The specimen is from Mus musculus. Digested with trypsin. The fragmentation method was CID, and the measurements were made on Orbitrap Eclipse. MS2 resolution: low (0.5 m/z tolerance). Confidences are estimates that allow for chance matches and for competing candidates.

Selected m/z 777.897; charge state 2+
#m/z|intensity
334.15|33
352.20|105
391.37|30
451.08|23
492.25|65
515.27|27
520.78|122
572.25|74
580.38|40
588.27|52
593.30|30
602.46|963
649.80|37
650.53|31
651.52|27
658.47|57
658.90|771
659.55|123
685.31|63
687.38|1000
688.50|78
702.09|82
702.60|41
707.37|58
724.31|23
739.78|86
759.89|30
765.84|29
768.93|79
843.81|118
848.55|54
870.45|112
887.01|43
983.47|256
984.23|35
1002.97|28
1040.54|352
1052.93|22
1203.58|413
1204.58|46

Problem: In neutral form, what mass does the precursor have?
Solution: Taking the proton mass 1.00728 off the m/z and then multiplying by 2 gives 1553.779 Da.

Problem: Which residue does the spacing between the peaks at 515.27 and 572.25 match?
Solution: The peaks are 56.98 apart, matching glycine (G) with residue mass 57.02.

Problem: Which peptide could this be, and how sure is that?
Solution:
#1 (tmtpro)-C(cam)LEYLGYLGY, 0.99

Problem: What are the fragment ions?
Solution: y3-H2O at 334.15, y3 at 352.20, y4 at 515.27, y5 at 572.25, y6 at 685.31, b3 at 707.37, p-H2O^2 at 768.93, y7 at 848.55, b4 at 870.45, b5 at 983.47, b6 at 1040.54, b7 at 1203.58, b7 M+1 at 1204.58

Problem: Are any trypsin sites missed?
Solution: The peptide contains none.

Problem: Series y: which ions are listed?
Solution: y3, y4, y5, y6 and y7.

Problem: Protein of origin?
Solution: Mitochondrial Rho GTPase 1 (Rhot1, Q8BG51), residues 390 to 399.

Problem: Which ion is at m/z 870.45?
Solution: The ion b4 gives the peak at m/z 870.45; it corresponds to the first 4 residues (CLEY), charge 1+.